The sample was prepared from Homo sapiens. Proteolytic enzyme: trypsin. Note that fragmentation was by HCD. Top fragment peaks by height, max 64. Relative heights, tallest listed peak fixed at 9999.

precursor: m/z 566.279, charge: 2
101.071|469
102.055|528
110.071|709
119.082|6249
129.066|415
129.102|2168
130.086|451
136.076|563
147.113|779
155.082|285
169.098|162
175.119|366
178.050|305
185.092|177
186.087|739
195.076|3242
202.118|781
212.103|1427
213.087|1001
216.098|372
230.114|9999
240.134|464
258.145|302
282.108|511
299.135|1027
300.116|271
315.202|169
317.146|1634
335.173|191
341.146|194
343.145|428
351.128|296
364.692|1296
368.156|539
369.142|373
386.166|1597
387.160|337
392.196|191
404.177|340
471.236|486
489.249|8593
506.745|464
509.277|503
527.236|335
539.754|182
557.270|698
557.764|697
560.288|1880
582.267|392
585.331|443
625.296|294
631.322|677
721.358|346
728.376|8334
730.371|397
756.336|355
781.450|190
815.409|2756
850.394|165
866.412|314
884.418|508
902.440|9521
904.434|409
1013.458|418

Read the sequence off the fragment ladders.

The precursor m/z of 566.279 at charge 2+ translates to a neutral mass of 1130.543 Da.

y-ion series, C-terminus onward, starting at 19.018 (water plus a proton):
y1 147.113: +128.095 = K
y3 335.173: +188.060 = a gap that could be G + M, or S + T
y4 392.196: +57.023 = G
y5 489.249: +97.053 = P
y6 560.288: +71.039 = A
y7 631.322: +71.034 = A
y8 728.376: +97.054 = P
y9 815.409: +87.033 = S
y10 902.440: +87.031 = S
From: last y ion; to: whole peptide (MH+); difference: 229.11 = a gap that could be Q + T

b series, N-terminal end first, starting from the mass of a proton (1.007):
b2 230.114: +229.107 = a gap that could be Q + T
b3 317.146: +87.032 = S
b4 404.177: +87.031 = S

Reading, N- to C-terminus: [gap 229.107]SSPAAPG[gap 188.060]K (unresolved stretches are given as masses).

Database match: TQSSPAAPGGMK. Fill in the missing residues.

The gap of 229.107 is TQ, calculated 229.106.
The gap of 188.060 is GM, calculated 188.062.
Peptide mass: 1130.539 Da (calculated).

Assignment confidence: very strong, 99%
Ions assigned: 101.071 immonium Q, 129.102 y(1)-H2O+, 130.086 y(1)-NH3+, 147.113 y(1)+, 155.082 internal-PG, 169.098 internal-PA, 185.092 internal-SP, 202.118 a(2)+, 212.103 b(2)-H2O+, 213.087 b(2)-NH3+, 216.098 internal-QS, 230.114 b(2)+, 240.134 internal-PAA, 299.135 b(3)-H2O+, 300.116 b(3)-NH3+, 317.146 b(3)+, 335.173 y(3)+, 343.145 internal-PGGM, 364.692 y(8)++, 386.166 b(4)-H2O+, 392.196 y(4)+, 404.177 b(4)+, 489.249 y(5)+, 506.745 y(11)-H2O++, 557.270 prec-H2O++, 557.764 prec-NH3++, 560.288 y(6)+, 625.296 b(7)-H2O+, 631.322 y(7)+, 728.376 y(8)+, 815.409 y(9)+, 902.440 y(10)+